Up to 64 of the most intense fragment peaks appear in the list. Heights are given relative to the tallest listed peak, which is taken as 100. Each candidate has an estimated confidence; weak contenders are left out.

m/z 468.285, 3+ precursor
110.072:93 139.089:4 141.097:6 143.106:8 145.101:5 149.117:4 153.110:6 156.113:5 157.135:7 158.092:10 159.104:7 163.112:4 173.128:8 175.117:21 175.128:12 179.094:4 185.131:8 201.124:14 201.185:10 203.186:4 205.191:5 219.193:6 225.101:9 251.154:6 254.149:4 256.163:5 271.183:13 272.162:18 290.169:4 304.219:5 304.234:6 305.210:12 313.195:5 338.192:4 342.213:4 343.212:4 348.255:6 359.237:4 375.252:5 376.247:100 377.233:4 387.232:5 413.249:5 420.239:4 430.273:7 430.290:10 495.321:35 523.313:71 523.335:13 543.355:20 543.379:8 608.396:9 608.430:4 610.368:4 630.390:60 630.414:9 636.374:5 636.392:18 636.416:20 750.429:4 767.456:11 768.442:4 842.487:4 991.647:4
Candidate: (itraq8)-AFLHSLAALR [confident, 99%]
PTMs: an iTRAQ 8-plex tag on the N-terminus
Elemental formula: C58[13C]7H107N18[15N]O15
Calculated mass: 1401.8399 Da
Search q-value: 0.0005
From protein: 5'-3' exonuclease PLD3 (PLD3, A0ABI8AN87)
Position in protein: 613-622
Order not fixed by the main ion series: A8-L9
Peak assignments: {"110.072": "imm H", "158.092": "y1-NH3", "175.117": "y1", "256.163": "internal-LAA", "305.210": "tag ion", "342.213": "y3-NH3", "348.255": "a1", "359.237": "y3", "376.247": "b1", "387.232": "b4++", "413.249": "y4-NH3", "430.273": "y4", "495.321": "a2", "523.313": "b2", "543.355": "y5", "608.396": "a3", "630.390": "y6", "636.392": "b3", "750.429": "y7-NH3", "767.456": "y7", "842.487": "b5-H2O"}

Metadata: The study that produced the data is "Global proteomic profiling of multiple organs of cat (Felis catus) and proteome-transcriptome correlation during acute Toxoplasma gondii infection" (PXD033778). The material is from Felis catus. Recorded for this sample: time: 7 days post-infection. Proteins were proteolysed with trypsin. The measurements were made on TripleTOF 5600.